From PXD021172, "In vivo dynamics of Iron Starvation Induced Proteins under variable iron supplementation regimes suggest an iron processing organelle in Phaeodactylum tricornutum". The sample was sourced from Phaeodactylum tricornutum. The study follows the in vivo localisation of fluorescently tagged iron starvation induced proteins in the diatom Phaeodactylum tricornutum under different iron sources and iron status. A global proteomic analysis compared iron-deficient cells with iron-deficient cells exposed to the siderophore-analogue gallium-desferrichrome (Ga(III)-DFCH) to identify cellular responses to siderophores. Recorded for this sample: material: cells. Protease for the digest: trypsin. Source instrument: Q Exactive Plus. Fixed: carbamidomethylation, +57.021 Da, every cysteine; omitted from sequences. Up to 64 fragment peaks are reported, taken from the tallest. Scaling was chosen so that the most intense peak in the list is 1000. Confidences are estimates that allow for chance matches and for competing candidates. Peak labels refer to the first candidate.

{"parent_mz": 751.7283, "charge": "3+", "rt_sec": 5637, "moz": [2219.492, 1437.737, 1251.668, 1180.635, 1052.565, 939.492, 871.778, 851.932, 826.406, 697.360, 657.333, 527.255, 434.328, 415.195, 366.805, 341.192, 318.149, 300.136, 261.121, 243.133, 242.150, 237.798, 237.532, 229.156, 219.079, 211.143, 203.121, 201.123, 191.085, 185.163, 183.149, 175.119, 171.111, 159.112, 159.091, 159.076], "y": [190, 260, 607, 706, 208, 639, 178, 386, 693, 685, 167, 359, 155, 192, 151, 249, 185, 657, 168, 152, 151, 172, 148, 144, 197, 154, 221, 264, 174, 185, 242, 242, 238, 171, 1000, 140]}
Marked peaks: 341.192 -> y3 | 527.255 -> y5 | 697.360 -> y7 | 826.406 -> y8 | 939.492 -> y9 | 1052.565 -> y10 | 1180.635 -> y12 | 1251.668 -> y13 | 1437.737 -> y14 | 318.149 -> b3 | 300.136 -> b3-H2O | 159.112 -> a2 | 159.076 -> GT internal | 171.111 -> GI internal | 191.085 -> SM-CO internal | 219.079 -> SM internal | 242.150 -> GIA internal | 243.133 -> LE internal | 159.091 -> imm. W
Top hit: VSMVGTGIAWAGAILEAVADGHK - fairly confident
Modified residues: none | Calculated mass: 2252.1623 Da | Precursor mass error: +0.3 ppm | Backbone bonds with an ion: 10 of 22 | Neutral mass: 2252.163 Da | Residues the ladder does not order: V1-M3, V4-A9, G12-A13, A17-V18, A19-D20, G21-K23